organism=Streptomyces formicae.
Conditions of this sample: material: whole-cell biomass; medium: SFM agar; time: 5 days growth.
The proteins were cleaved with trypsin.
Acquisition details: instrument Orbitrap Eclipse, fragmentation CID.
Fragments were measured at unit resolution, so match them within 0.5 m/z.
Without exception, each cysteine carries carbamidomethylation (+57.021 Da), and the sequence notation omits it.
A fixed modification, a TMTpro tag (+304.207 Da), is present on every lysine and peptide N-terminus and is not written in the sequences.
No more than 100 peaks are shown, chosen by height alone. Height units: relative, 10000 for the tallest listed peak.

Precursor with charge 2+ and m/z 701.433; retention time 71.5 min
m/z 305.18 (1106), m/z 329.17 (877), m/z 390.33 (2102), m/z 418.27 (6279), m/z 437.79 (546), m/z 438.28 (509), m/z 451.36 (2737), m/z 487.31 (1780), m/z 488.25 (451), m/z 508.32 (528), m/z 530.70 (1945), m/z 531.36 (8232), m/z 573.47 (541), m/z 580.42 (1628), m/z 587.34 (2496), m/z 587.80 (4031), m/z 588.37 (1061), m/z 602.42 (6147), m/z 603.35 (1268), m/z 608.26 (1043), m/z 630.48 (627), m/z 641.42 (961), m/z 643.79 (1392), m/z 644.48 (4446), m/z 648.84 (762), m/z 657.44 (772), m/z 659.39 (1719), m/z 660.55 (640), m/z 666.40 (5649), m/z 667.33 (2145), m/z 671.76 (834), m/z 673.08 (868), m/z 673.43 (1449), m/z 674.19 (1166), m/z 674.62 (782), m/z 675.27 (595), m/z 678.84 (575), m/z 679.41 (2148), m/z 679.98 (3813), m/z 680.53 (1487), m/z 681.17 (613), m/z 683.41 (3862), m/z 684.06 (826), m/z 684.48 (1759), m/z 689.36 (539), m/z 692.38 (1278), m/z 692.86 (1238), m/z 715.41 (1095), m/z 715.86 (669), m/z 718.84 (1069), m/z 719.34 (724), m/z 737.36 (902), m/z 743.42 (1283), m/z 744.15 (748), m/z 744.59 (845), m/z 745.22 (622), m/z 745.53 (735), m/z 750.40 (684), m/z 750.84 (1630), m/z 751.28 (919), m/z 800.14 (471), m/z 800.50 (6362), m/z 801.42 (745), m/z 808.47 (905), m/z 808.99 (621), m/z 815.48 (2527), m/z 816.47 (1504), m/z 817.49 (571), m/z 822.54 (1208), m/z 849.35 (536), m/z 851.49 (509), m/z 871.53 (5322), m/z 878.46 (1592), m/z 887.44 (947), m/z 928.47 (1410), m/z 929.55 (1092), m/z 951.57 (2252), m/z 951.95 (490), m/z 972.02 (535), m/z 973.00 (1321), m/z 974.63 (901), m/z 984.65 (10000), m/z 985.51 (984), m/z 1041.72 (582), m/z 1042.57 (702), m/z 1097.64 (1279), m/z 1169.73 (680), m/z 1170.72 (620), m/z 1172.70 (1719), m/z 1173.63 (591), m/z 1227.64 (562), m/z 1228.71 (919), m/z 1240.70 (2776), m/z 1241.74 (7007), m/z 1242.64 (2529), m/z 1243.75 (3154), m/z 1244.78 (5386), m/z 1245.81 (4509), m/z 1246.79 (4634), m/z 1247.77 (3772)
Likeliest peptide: ILAGYEK (prob. 0.98)
Mods: only the fixed ones | Elemental formula: C53[13C]14H110N10[15N]4O17 | Calculated monoisotopic mass: 1400.8524 Da | Explained intensity: 33% | Cleavages seen: 6 of 6 | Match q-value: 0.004 | Protein: GCN5-related N-acetyltransferase (KY5_0219, A0A291Q154) | Residues the ladder does not order: none
Ions assigned: 984.65 = y6, 531.36 = b2, 800.50 = y4, 418.27 = b1, 602.42 = b3, 871.53 = y5, 451.36 = y1, 951.57 = b6, 390.33 = a1, 659.39 = b4, 580.42 = y2, 743.42 = y3, 692.38 = precursor-H2O^2, 603.35 = b3 13C, 822.54 = b5, 985.51 = y6 13C, 641.42 = b4-H2O, 801.42 = y4 13C, 660.55 = b4 13C